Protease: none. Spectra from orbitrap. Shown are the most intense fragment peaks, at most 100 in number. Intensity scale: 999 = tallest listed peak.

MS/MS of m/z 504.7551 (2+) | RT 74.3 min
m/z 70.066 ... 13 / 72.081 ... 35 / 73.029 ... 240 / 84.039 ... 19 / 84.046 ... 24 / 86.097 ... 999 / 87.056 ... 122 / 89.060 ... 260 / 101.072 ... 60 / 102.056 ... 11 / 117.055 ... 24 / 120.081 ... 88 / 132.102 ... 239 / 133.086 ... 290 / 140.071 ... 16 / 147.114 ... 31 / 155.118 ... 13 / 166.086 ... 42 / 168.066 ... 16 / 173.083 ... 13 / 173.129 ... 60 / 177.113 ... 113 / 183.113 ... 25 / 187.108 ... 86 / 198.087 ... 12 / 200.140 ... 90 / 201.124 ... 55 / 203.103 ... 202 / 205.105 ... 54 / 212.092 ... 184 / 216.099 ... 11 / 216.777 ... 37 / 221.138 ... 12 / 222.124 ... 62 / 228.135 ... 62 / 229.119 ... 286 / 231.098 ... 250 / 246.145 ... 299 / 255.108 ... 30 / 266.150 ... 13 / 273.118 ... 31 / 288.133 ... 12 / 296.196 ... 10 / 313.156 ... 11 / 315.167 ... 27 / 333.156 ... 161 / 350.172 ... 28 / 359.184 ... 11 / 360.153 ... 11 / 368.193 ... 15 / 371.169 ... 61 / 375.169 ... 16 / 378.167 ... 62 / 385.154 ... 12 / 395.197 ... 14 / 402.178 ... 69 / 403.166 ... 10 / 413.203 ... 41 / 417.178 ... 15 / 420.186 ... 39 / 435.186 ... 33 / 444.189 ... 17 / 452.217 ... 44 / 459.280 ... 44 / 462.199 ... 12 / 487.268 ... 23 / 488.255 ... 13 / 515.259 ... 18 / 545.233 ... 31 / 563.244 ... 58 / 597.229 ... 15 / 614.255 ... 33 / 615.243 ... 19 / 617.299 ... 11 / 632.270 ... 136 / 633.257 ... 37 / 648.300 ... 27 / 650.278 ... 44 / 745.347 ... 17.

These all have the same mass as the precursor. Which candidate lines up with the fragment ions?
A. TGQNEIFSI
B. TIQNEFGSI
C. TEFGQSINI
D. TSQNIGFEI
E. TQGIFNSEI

Answer C: TEFGQSINI. Matching b and y ions: 1 for A, 1 for B, 7 for C, 1 for D and 1 for E.

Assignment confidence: confident
Fragment annotation: 132.10 = y_1+; 246.15 = y_2+; 231.10 = b_2+; 378.17 = b_3+; 435.19 = b_4+; 563.24 = b_5+; 650.28 = b_6+; 228.14 = y_2-H2O+; 229.12 = y_2-NH3+; 360.15 = b_3-H2O+; 417.18 = b_4-H2O+; 545.23 = b_5-H2O+; 632.27 = b_6-H2O+; 633.26 = b_6-NH3+; 745.35 = b_7-H2O+; 203.10 = a_2+; 350.17 = a_3+; 173.13 = int SI-CO; 183.11 = int SI-H2O; 198.09 = int QS-H2O; 201.12 = int SI; 216.10 = int QS; 255.11 = int GQS-H2O; 273.12 = int GQS; 315.17 = int SIN; 333.16 = int FGQ; 420.19 = int FGQS; 462.20 = int EFGQ; 84.05 = Imm-E-H2O; 86.10 = Imm-L/I; 87.06 = Imm-N; 101.07 = Imm-Q; 102.06 = Imm-E; 120.08 = Imm-F